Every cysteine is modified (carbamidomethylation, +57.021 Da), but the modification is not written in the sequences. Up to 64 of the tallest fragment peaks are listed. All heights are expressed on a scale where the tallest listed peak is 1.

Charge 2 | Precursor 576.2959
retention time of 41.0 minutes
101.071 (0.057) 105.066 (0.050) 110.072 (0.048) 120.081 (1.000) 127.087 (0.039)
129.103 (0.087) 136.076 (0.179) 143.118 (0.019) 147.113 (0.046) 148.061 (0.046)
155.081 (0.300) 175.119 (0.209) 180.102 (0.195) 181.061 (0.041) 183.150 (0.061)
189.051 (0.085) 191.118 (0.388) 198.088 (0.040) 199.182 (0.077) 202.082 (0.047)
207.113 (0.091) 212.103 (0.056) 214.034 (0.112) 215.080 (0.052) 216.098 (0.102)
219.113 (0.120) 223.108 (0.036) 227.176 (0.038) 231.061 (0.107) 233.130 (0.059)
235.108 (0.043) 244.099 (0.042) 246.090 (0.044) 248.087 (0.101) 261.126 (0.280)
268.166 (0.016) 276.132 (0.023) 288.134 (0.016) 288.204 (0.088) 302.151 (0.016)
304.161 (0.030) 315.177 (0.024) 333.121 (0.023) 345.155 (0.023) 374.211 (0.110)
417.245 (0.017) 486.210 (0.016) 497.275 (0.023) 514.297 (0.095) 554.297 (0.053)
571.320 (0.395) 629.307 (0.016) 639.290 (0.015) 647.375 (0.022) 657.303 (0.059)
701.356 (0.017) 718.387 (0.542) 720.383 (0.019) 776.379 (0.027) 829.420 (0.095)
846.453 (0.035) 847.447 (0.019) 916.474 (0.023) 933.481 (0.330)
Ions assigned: 101.071 (imm. Q), 120.081 (imm. F), 127.087 (int. GP-CO), 155.081 (int. GP), 175.119 (y1), 191.118 (a2), 198.088 (int. SQ-H2O), 207.113 (int. FS-CO), 216.098 (int. SQ), 219.113 (b2), 235.108 (int. FS), 268.166 (int. GPI), 276.132 (int. QF), 288.134 (b3-H2O), 302.151 (int. FGP), 304.161 (y2), 417.245 (y3), 497.275 (y4-NH3), 514.297 (y4), 554.297 (y5-NH3), 571.320 (y5), 701.356 (y6-NH3), 718.387 (y6), 829.420 (y7-NH3), 846.453 (y7), 933.481 (y8)
Match: AFSQFGPIER [99%]
Modifications: none
Molecular formula: C53H78N14O15
Calculated mass: 1150.5771 Da
Cleavages seen: 8 of 9
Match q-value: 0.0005
Protein match: Splicing factor, proline- and glutamine-rich (Sfpq, Q8VIJ6)
Position in protein: 382-391
Taxon: Mus musculus
Termini: one end was not made by the enzyme
Residues the ladder does not order: A1-F2

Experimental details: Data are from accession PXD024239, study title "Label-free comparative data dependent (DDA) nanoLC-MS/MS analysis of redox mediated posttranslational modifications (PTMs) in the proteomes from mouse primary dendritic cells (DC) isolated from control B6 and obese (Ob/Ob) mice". Species of origin: Mus musculus. The proteins had been digested by trypsin. Spectra were acquired on Q Exactive HF.